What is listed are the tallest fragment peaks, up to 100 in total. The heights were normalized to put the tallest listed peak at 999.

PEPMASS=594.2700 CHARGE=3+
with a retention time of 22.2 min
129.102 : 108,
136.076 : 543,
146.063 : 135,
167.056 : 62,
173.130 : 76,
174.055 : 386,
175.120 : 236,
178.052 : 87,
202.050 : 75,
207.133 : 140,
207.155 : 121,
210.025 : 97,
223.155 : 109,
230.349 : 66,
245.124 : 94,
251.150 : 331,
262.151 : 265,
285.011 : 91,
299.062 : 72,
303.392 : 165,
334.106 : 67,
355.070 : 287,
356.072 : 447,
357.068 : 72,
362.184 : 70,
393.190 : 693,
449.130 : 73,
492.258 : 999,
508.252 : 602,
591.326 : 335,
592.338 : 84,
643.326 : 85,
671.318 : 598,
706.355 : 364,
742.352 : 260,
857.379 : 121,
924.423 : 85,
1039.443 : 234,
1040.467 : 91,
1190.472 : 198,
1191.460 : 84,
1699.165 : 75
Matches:
1. HLEGAYADW(+31.99)DVVMSR: 0.90
Theoretical neutral mass: 1779.7886 Da
Error: -0.3 ppm
Cleavages seen: 11 of 14
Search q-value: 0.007
Protein match: Gamma-butyrobetaine dioxygenase (BBOX1, O75936)
Organism: Homo sapiens
Precursor neutral mass: 1779.788 Da
Peak identities:
- imm(Y), 136.076
- y1, 175.120
- a2, 223.155
- y2-NH3, 245.124
- b2, 251.150
- y2, 262.151
- int DW(+31.99), 334.106
- b3-H2O, 362.184
- y3, 393.190
- int DW(+31.99)D, 449.130
- y4, 492.258
- b5, 508.252
- y5, 591.326
- b6, 671.318
- y6, 706.355
- b7, 742.352
- b8, 857.379
- y7, 924.423
- y8, 1039.443
- b10, 1190.472

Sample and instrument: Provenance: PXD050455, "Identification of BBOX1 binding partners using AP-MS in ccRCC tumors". Species: Homo sapiens. The study tests whether BBOX1, a carnitine-synthesis hydroxylase that is underexpressed in clear cell renal cell carcinoma, acts as a tumor suppressor. HA-tag immunoprecipitation followed by mass spectrometry was run on xenograft tumors grown from ccRCC cells with or without BBOX1 expression, to find BBOX1 binding partners. Conditions of this sample: material: cell-derived xenograft tumor; extract: HA-agarose immunoprecipitate, tryptic digest. Enzymatic digestion was performed using trypsin. Recorded with HCD fragmentation (instrument: Q Exactive HF).